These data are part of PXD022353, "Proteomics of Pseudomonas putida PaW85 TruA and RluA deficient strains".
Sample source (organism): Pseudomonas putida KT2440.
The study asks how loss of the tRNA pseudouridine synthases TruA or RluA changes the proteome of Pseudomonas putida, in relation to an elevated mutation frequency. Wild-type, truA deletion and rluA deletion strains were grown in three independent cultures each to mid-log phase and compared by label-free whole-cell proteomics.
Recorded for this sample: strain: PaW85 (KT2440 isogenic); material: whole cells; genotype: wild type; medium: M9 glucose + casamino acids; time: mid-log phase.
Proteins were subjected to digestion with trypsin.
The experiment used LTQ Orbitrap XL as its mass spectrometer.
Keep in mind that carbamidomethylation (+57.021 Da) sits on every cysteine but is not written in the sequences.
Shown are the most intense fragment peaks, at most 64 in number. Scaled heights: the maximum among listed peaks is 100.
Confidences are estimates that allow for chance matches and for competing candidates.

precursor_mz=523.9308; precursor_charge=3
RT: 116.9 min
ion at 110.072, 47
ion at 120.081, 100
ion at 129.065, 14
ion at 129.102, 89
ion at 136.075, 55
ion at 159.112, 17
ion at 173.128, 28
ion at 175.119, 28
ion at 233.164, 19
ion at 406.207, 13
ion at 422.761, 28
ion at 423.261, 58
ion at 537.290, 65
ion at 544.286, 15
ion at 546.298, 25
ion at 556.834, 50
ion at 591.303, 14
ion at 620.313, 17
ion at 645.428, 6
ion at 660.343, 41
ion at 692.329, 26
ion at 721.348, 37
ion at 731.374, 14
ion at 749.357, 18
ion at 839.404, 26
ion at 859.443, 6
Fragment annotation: 120.081 F immonium | 136.075 Y immonium | 175.119 y1 | 546.298 y5 | 660.343 y6 | 692.329 b6 | 731.374 y7 | 839.404 b7
First choice: SDRYLGFANSNLGR, highly likely, 90%
Mods: none | Species: Pseudomonas putida | Observed mass: 1568.771 Da | Residues whose order the peaks leave open: S1-G6, S10-G13